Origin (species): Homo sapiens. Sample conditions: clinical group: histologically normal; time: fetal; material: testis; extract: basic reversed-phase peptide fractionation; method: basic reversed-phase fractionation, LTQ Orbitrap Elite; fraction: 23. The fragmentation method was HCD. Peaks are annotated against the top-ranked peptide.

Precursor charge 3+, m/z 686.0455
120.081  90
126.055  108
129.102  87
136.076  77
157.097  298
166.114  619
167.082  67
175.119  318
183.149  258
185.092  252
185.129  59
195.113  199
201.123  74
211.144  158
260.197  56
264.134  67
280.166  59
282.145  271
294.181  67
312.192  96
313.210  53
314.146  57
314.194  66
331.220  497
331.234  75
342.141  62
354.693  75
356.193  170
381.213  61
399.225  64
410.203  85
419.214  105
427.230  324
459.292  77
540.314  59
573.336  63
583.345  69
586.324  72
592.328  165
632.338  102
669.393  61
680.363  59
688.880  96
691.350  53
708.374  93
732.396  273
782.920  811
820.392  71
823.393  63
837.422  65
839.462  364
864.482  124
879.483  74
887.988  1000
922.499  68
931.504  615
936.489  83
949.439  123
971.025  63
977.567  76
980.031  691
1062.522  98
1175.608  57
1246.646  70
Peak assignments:
y1 +R: 175.119
y2 +R: 331.220
y2^2+: 166.114
y5 +YVD: 708.374
y5^2+: 354.693
y6 +E: 837.422
y6^2+: 419.214
y10^2+: 632.338
y11^2+ +L: 688.880
y12^2+ +S: 732.396
y13^2+ +T: 782.920
y14^2+ +L: 839.462
y15^2+ +P: 887.988
y15^3+: 592.328
y16^2+ +S: 931.504
y17^2+ +P: 980.031
b2 +PP: 195.113
b3 +S: 282.145
b7: 680.363
b9 +LA: 864.482
b10 +L: 977.567
y2-18: 313.210
y2-17: 314.194
y5-17: 691.350
y6-17: 820.392
y7-17: 949.439
y8-17: 1062.522
y9-17: 1175.608
y10-17: 1246.646
y15-17^2+: 879.483
y16-18^2+: 922.499
y17-18^2+: 971.025
b3-18: 264.134
internal-PS-28: 157.097
internal-PS-18: 167.082
internal-PL-28: 183.149
internal-PS: 185.092
internal-LA: 185.129
internal-SL: 201.123
internal-PL: 211.144
internal-PLT-18: 294.181
internal-PLT: 312.192
internal-SPLT: 399.225
internal-PLTSLA: 583.345
immonium Y: 136.076
Candidates, best first:
- PPSPLTSLALLEEYVDRR (confidence 0.99)
Mods: none; Monoisotopic mass: 2055.1001 Da; Error: +7.1 ppm; Share of listed intensity explained: 84%; Cleavages seen: 14 of 17; Protein match: EMILIN-3 (EMILIN3, Q9NT22); Location: 290-307; Species: Homo sapiens; Stretches of unproven order: L11-E12, Y14-D16